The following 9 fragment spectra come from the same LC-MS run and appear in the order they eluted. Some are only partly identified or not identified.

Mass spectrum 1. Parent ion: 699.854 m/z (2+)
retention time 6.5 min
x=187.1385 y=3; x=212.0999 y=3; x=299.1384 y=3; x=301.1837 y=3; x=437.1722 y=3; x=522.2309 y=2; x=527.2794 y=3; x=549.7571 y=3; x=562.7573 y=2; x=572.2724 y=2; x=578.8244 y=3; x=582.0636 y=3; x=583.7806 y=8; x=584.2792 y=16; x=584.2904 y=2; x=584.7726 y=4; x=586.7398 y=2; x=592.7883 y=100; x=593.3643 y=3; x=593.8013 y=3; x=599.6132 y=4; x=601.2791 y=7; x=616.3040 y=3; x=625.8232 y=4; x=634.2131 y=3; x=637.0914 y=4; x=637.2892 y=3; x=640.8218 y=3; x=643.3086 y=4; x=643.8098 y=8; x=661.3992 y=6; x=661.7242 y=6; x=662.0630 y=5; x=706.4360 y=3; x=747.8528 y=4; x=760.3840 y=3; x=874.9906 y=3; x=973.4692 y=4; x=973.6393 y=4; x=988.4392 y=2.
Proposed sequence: ITPNSGATGNNAGPK (confidence 90%)
Identified fragments:
- 301.1837: y3+
- 583.7806: y13-H2O++
- 584.2792: y13-NH3++
- 592.7883: y13++
- 643.3086: y14++
- 973.4692: y11+

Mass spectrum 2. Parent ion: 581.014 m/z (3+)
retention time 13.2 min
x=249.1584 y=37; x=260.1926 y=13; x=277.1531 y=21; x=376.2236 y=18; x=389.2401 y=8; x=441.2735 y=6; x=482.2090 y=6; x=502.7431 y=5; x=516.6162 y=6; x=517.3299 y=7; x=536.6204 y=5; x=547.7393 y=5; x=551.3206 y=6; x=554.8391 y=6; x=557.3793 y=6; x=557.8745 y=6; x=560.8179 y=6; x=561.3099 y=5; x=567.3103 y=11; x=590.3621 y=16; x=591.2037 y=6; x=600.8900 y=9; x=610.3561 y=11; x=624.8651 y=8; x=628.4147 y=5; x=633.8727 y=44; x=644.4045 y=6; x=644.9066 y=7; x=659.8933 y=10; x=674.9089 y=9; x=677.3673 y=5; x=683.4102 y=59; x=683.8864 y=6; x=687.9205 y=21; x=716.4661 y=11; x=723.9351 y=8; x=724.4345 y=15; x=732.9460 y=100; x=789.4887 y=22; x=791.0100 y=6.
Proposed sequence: YLVVSATYKAKKEIK (confidence 99%)
Identified fragments:
- 249.1584: a2+
- 260.1926: y2+
- 277.1531: b2+
- 376.2236: b3+
- 389.2401: y3+
- 517.3299: y4+
- 554.8391: y9++
- 590.3621: y10++
- 624.8651: y11-H2O++
- 628.4147: y5-NH3+
- 633.8727: y11++
- 674.9089: y12-NH3++
- 683.4102: y12++
- 716.4661: y6+
- 723.9351: y13-H2O++
- 724.4345: y13-NH3++
- 732.9460: y13++
- 789.4887: y14++

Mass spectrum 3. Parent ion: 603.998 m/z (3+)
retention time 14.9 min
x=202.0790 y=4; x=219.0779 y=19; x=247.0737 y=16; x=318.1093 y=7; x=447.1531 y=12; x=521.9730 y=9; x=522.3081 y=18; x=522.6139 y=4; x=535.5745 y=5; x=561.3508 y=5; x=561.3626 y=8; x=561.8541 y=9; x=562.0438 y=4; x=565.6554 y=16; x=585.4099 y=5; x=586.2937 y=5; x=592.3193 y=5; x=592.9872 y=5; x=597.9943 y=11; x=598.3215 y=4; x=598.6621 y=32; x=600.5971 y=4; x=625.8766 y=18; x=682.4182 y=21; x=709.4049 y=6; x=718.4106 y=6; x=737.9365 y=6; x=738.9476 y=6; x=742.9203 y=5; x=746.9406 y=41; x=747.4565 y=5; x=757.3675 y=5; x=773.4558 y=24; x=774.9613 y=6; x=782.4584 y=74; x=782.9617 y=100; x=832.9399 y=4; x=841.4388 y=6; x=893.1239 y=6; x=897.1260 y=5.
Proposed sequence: DMAEIEKFDKSKLKK (confidence 90%)
Identified fragments:
- 219.0779: a2+
- 247.0737: b2+
- 318.1093: b3+
- 447.1531: b4+
- 521.9730: y13+++
- 561.3508: y9++
- 565.6554: y14+++
- 585.4099: y5-H2O+
- 597.9943: precursor-H2O+++
- 598.3215: precursor-NH3+++
- 625.8766: y10++
- 682.4182: y11++
- 737.9365: y12-H2O++
- 746.9406: y12++
- 773.4558: y13-H2O++
- 782.4584: y13++
- 782.9617: y13++ M+1

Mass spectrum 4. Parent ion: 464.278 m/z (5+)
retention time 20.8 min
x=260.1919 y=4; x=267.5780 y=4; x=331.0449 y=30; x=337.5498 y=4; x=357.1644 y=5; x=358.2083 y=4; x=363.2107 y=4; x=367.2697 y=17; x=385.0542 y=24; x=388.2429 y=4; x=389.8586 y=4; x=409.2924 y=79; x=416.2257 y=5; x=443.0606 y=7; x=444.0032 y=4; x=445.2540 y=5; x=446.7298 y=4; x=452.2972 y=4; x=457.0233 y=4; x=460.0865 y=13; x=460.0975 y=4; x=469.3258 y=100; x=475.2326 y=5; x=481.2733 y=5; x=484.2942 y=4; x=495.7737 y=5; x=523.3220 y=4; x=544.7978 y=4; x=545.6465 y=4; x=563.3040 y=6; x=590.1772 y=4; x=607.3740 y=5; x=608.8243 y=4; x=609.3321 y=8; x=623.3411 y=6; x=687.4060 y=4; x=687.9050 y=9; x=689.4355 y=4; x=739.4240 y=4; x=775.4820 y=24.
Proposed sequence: GSKMASATRVVQVVKPHAPLIK (confidence 90%)
Identified fragments:
- 260.1919: y2+
- 388.2429: y7++
- 452.2972: y8++
- 475.2326: b5+
- 544.7978: b11++
- 608.8243: b12++
- 775.4820: y7+

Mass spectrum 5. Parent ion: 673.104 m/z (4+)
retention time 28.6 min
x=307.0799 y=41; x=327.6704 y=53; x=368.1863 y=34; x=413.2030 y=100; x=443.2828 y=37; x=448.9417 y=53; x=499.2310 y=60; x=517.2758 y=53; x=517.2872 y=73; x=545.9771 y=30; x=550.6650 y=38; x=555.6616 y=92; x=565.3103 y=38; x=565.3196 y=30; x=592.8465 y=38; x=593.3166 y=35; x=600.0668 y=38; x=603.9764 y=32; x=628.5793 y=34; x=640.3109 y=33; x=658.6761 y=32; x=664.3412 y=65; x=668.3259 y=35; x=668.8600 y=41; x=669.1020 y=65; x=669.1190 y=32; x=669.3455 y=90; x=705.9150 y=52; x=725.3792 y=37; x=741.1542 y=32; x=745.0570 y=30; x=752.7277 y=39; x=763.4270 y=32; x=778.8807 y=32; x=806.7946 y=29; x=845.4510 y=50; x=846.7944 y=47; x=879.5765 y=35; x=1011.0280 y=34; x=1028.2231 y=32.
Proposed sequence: YPHLRIRTKPFPWGDGNHTLFH (confidence 60%)
Identified fragments:
- 327.6704: y5++
- 413.2030: y7++
- 499.2310: y9++
- 517.2758: y4+
- 763.4270: b6-NH3+
- 845.4510: b21+++

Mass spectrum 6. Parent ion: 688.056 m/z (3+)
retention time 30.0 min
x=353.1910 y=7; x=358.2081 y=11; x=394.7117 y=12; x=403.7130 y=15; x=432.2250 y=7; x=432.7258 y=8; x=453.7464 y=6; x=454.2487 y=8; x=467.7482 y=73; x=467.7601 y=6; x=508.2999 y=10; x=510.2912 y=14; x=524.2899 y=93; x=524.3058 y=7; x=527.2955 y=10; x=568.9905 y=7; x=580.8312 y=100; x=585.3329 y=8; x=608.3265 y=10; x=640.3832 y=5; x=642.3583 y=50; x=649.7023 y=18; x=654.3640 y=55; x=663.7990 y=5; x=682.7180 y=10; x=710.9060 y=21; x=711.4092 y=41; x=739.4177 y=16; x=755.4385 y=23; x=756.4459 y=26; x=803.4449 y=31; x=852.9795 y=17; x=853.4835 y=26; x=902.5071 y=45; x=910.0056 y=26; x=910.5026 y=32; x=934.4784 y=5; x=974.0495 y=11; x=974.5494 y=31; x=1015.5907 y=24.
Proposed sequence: SIRHNPTGAILFLGQVNKP (confidence 99%)
Identified fragments:
- 353.1910: b6++
- 358.2081: y3+
- 394.7117: b7-H2O++
- 403.7130: b7++
- 432.2250: b8++
- 467.7482: b9++
- 508.2999: y9++
- 524.2899: b10++
- 580.8312: b11++
- 585.3329: y5+
- 608.3265: b5+
- 642.3583: y6+
- 654.3640: b12++
- 710.9060: b13++
- 739.4177: b14++
- 755.4385: y7+
- 803.4449: b15++
- 852.9795: b16++
- 853.4835: y16++
- 902.5071: y8+
- 910.0056: b17++
- 910.5026: b17++ M+1
- 934.4784: b9+
- 974.0495: b18++
- 1015.5907: y9+

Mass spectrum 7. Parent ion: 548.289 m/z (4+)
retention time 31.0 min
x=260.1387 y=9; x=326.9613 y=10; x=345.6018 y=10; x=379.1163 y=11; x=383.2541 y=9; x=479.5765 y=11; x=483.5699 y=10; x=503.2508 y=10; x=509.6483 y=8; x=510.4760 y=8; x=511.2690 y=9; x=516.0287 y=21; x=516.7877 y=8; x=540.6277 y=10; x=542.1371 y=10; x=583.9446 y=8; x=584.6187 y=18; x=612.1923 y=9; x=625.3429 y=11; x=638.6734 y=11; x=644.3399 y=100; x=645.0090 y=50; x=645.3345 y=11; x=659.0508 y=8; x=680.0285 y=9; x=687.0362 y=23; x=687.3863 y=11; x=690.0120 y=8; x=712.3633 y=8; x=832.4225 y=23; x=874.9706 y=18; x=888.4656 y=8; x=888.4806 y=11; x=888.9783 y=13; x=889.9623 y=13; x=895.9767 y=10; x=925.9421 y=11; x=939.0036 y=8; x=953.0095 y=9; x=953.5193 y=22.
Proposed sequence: VGEQLIYENQLVSDIDVQK (confidence 55%); or QTARDRKKARM[Oxidation]SELEQQV (confidence 5%)
Different peptides fit this precursor.
Identified fragments (top candidate):
- 832.4225: y14++
- 888.9783: y15++
- 953.0095: y16++

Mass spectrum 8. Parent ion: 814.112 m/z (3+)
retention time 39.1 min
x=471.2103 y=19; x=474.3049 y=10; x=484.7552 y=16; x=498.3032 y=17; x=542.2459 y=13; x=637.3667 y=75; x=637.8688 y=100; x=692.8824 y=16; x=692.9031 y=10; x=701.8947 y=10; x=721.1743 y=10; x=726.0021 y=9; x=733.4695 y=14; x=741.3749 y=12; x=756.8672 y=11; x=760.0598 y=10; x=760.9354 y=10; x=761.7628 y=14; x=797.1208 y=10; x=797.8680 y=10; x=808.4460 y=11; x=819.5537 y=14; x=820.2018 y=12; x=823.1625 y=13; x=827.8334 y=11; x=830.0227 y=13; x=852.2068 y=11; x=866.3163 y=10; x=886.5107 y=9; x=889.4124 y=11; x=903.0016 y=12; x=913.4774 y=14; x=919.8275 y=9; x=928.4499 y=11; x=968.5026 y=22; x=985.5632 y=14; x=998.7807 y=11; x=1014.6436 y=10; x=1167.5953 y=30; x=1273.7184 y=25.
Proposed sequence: [Acetyl]-ADEIAKAQVAQPGGDTIFGKIIR (confidence 90%)
Identified fragments:
- 471.2103: b4+
- 474.3049: y8++
- 484.7552: b9++
- 542.2459: b5+
- 637.3667: y12++
- 637.8688: y12++ M+1
- 692.8824: y13-NH3++
- 733.4695: y6+
- 741.3749: b7+
- 808.4460: precursor-NH3+++
- 968.5026: b9+
- 985.5632: y19++
- 1167.5953: b11+
- 1273.7184: y12+

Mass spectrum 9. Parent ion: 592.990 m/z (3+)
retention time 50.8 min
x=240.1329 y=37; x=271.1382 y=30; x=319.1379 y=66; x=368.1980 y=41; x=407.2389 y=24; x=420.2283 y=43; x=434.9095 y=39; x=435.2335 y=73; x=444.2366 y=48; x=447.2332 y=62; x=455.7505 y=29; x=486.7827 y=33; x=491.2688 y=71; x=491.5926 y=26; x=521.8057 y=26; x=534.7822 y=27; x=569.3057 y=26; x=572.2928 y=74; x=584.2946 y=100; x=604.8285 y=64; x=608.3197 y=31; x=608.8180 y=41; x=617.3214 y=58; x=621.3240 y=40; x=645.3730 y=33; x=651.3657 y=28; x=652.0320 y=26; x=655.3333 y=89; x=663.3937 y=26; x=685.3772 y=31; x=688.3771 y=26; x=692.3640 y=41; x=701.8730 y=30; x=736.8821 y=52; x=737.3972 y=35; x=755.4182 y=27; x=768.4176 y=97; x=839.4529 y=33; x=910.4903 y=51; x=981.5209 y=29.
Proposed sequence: VLNNPMAVAVLGAGASRH (confidence 60%); or PTAPPPPPYPYLVTGIP (confidence 5%)
Different peptides fit this precursor.
Identified fragments (top candidate):
- 655.3333: y7+
- 768.4176: y8+
- 839.4529: b8+
- 910.4903: b9+

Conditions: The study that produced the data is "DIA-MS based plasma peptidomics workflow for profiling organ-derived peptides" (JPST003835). Material from Mus musculus was analysed. Endogenous peptide extraction from mouse plasma (6 µL equivalent) and organs (400 µg equivalent); timsTOF HT LC-MS with DDA and DIA acquisition; some liver DDA runs compare precursor charge ranges 1-5 and 2-5. The sample: material: kidney; extract: endogenous peptide extract. The peptides were measured without protease digestion. Recorded on timsTOF HT.